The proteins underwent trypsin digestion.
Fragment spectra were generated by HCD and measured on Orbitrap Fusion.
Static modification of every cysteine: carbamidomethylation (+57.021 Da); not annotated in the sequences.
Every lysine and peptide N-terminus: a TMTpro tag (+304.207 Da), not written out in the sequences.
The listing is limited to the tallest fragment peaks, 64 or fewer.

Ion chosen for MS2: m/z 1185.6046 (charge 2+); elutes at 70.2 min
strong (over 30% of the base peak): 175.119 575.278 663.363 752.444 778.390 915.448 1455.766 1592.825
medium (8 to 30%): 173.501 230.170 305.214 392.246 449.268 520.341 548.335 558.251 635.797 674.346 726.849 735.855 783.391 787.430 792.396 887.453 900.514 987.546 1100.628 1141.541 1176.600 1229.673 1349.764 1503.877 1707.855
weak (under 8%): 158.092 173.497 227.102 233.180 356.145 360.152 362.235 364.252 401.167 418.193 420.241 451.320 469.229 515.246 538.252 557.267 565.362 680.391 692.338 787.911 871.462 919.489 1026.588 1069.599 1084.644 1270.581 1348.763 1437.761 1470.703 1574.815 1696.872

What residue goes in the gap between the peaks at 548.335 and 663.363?
The residue matching the gap of 115.028 is aspartate (D), residue mass 115.027.

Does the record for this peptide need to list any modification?
No modification to report.

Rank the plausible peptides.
{"SGVDDHPEELSLLVPTSDR": "99%"}

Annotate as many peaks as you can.
b5 778.390
y5 575.278
y13 1455.766
y1 175.119
b6 915.448
y14 1592.825
b4 663.363
y6 674.346
b11-H2O(2+) 726.849
a6 887.453
y9 987.546
b1 392.246
b2 449.268
y10 1100.628
y5-NH3 558.251
intact tag 305.214
b9(2+) 635.797
precursor-H2O(2+) 1176.600
a3 520.341
b12-H2O(2+) 783.391
y7 787.430
y8 900.514
b3 548.335
b11(2+) 735.855
y15 1707.855
y11 1229.673
b12(2+) 792.396
b8 1141.541
b10(2+) 692.338
internal PEE 356.145
b9 1270.581
y14-H2O 1574.815
internal PEEL 469.229
internal PE 227.102
y14-H2O(2+) 787.911
a1 364.252
internal PTSD 401.167
y13-H2O 1437.761
y1-NH3 158.092
y5-H2O 557.267
b11 1470.703
y3-NH3 360.152
b13 1696.872

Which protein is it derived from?
Dysbindin domain-containing protein 2 (Dbndd2, A0ABK0LCG8), residues 286 to 304; number of other genes with the same peptide: 2.

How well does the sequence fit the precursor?
The deviation from the calculated m/z of 1185.6090 is -3.7 ppm.

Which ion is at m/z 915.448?
The peak at m/z 915.448 is b6: the first 6 residues (SGVDDH), charge 1+.